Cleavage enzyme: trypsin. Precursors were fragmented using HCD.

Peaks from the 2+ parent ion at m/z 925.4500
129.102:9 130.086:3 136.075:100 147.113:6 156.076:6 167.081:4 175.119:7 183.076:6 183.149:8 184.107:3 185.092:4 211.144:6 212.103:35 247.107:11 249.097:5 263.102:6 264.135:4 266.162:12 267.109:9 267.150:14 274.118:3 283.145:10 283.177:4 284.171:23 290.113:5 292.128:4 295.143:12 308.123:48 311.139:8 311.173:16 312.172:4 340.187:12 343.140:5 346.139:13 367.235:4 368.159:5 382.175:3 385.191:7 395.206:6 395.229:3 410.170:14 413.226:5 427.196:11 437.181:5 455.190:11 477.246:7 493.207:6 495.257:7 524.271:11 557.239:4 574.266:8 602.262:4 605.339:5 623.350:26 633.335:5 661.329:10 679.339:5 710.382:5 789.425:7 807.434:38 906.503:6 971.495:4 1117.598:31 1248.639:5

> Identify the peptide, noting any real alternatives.
1. SGYFFMPNVPSPIEHK: secure, 99%

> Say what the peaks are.
136.075 immonium Y, 308.123 b3, 807.434 y7, 212.103 internal PN, 1117.598 y10, 623.350 y5, 284.171 y2, 311.173 internal PNV, 267.150 internal FF-CO, 266.162 y2-H2O, 295.143 internal FF, 340.187 internal PIE, 427.196 a4, 455.190 b4, 524.271 internal PSPIE, 661.329 internal PSPIEH, 283.145 internal YF-CO, 129.102 y1-H2O, 267.109 internal EH, 311.139 internal YF, 183.149 internal PI-CO, 574.266 a5, 789.425 y7-H2O, 477.246 internal PIEH, 495.257 internal PNVPS, 906.503 y8, 395.206 y3-H2O, 211.144 internal PI, 147.113 y1, 249.097 internal EH-H2O, 437.181 b4-H2O, 290.113 b3-H2O, 1248.639 y11, 605.339 y5-H2O, 343.140 internal MPN, 368.159 internal GYF, 710.382 y6, 167.081 internal PS-H2O, 185.092 internal PS, 602.262 b5, 130.086 y1-NH3, 184.107 internal PN-CO, 395.229 internal PSPI

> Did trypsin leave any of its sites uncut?
No, none.